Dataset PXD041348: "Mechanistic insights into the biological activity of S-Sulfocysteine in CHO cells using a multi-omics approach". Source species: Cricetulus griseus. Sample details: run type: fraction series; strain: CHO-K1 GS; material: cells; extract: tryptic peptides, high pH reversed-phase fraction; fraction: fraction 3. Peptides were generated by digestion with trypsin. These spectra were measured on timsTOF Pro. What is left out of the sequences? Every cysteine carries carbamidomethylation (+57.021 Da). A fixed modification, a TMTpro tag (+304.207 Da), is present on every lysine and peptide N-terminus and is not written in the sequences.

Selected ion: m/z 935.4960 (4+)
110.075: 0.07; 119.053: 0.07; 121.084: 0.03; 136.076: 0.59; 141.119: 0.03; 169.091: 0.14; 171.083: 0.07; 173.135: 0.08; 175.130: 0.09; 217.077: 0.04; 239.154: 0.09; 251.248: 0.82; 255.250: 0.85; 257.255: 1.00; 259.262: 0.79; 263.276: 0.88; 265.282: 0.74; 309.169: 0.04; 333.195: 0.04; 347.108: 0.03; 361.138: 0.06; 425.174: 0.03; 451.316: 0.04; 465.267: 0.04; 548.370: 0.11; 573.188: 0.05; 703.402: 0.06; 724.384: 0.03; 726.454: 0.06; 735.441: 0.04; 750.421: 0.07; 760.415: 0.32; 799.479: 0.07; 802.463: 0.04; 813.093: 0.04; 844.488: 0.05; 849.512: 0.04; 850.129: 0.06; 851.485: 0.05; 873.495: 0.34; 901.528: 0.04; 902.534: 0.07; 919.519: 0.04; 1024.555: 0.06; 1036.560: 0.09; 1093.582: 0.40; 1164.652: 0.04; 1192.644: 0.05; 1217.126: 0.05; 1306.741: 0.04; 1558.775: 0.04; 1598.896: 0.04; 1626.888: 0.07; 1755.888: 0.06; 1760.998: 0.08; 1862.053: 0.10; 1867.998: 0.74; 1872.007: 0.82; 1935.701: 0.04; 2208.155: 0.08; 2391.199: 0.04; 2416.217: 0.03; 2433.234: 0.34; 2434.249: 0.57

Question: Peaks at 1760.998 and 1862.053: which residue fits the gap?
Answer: Peak-to-peak difference 101.055; matches threonine (T), residue mass 101.048.

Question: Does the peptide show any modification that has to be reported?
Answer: No, nothing to report.

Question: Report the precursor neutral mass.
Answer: By the relation M = (m/z − 1.00728) × 4, M is 3737.955 Da.

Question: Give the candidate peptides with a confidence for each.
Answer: SPDVGLYGVIPECGETYQSDLAEAKK [99%]

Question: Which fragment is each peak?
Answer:
  451.316 y1
  735.441 y8²⁺
  799.479 y9²⁺
  1760.998 y10
  1862.053 y11
  1024.555 y13²⁺
  2208.155 y14
  2434.249 y16
  703.402 b4
  760.415 b5
  873.495 b6
  1036.560 b7
  1093.582 b8
  1192.644 b9
  2416.217 y16-H2O
  1164.652 a9
  136.076 immonium Y